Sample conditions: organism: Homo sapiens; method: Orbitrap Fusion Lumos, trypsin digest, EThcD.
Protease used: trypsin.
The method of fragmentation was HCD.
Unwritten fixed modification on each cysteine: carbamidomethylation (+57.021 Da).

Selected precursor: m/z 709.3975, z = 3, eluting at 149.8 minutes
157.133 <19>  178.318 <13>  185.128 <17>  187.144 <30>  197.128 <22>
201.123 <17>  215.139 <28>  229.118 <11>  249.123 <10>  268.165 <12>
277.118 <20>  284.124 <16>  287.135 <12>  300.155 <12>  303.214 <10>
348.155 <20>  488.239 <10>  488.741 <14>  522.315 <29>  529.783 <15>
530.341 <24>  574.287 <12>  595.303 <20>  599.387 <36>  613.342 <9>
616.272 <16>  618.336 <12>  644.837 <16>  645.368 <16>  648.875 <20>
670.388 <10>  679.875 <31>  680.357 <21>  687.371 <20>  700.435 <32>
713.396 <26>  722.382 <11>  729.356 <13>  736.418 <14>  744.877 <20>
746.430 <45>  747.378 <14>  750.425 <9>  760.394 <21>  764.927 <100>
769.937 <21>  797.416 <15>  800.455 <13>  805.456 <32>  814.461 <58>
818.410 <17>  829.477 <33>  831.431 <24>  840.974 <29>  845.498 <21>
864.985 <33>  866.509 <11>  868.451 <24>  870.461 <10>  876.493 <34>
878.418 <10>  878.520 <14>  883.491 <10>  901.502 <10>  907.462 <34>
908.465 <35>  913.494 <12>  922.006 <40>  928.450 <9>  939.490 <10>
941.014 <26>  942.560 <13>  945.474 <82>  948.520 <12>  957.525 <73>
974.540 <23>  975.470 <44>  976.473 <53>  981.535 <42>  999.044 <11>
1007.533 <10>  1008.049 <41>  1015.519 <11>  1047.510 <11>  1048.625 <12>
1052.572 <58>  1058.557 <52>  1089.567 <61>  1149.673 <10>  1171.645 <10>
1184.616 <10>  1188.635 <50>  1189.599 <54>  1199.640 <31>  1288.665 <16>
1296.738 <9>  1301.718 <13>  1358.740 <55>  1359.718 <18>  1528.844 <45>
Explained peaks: y5+ = 599.39; y6+ = 700.44; y7+ = 829.48; y8+ = 942.56; y11++ = 613.34; b5+ = 574.29; b6+ = 687.37; b7+ = 800.46; b8+ = 901.50; b11+ = 1184.62; b8-H2O+ = 883.49
Candidate sequences:
  LPAEYLITPGELETPTLLR	90%
PTMs: none; Precursor error: +1.7 ppm; Explained intensity: 8%; Backbone bonds with an ion: 8 of 18; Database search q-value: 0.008; Observed mass: 2125.171 Da; Order not shown by the fragments: L1-Y5, P9-E11, P15-R19
Looks chimeric with: LASLREPVDAFFEAVMINADDAGVRK (4+), giving b2+ = 185.13; y2+ = 303.21; y5+ = 530.34; y6+ = 645.37; b6+ = 670.39; y7+ = 760.39; y8+ = 831.43; b8+ = 866.51; y9+ = 945.47; b9+ = 981.54; b10+ = 1052.57; y10+ = 1058.56; y11+ = 1189.60; b11+ = 1199.64; y12+ = 1288.67